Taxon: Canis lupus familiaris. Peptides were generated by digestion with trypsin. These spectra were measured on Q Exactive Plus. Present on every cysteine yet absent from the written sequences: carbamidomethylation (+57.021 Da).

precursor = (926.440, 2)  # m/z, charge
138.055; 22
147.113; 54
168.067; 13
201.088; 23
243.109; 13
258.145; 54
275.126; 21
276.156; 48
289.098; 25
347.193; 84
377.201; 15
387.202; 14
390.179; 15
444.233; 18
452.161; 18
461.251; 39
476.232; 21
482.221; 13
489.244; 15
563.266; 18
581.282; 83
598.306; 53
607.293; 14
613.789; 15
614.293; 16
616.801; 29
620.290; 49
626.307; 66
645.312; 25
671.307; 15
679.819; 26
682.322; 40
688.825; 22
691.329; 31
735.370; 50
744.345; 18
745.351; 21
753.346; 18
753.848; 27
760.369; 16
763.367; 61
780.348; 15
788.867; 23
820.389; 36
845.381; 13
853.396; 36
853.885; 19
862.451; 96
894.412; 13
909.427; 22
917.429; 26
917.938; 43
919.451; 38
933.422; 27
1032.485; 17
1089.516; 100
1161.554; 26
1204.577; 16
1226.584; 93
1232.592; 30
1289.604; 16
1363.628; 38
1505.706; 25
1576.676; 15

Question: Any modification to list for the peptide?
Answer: None.

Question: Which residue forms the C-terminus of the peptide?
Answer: K (lysine).

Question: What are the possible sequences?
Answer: FGQGVHHGVNQAGSEAEK
Estimated probability: 99%

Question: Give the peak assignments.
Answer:
y11 1089.516
y12 1226.584
y3 347.193
b11++ 581.282
b6 626.307
b7 763.367
y2-H2O 258.145
y1 147.113
a6 598.306
a7 735.370
y6 620.290
y2 276.156
p-NH3++ 917.938
y13++ 682.322
a5 461.251
y13 1363.628
b9 919.451
b17++ 853.396
b8 820.389
y7 691.329
b12 1232.592
b12++ 616.801
y9 933.422
b15++ isotope 753.848
p-H2O++ 917.429
b14-H2O++ 679.819
b11 1161.554
b13++ 645.312
b15 1505.706
b16++ 788.867
int EA 201.088
b14++ 688.825
b7-H2O 745.351
y4 476.232
int HH 275.126
y5 563.266
b15-H2O++ 744.345
b15++ 753.346
y10 1032.485
y12++ isotope 614.293
y15++ 760.369
b13 1289.604
b5 489.244
y12++ 613.789
b16-NH3++ 780.348
b4 390.179
int NQ 243.109